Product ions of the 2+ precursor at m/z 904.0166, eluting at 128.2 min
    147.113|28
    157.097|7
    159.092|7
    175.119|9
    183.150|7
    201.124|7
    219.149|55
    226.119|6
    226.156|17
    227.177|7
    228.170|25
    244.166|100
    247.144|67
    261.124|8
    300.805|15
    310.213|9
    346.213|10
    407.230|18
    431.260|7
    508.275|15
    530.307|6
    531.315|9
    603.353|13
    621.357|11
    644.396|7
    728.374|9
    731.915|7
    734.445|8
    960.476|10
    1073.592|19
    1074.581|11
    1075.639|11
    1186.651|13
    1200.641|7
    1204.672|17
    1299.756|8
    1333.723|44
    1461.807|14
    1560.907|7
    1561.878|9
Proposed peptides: {"FVVKEEDLILLTYPK": 0.70, "FVVKEEDLIILTYPK": 0.25}
The I/L forms fit the peaks equally well.
Annotated peaks, taking the likeliest candidate:
mz,ion
244.166,y(2)
247.144,b(2)
219.149,a(2)
1333.723,y(11)
147.113,y(1)
228.170,VK internal
1073.592,b(9)
407.230,y(3)
226.156,y(2)-H2O
1204.672,y(10)
508.275,y(4)
1461.807,y(12)
603.353,b(5)
621.357,y(5)
1075.639,y(9)
346.213,b(3)
261.124,YP internal
734.445,y(6)
1299.756,b(11)
1560.907,y(13)
227.177,LI internal

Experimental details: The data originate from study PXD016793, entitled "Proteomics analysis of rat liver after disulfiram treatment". This sample is of Rattus norvegicus origin. Recorded for this sample: strain: Sprague-Dawley; material: liver; treatment: none (standard diet alone); dose: 0 mg/kg body weight; medium: standard diet; time: 12 weeks. The protein sample was treated with trypsin for digestion. Fragmentation: HCD; instrument: Q Exactive.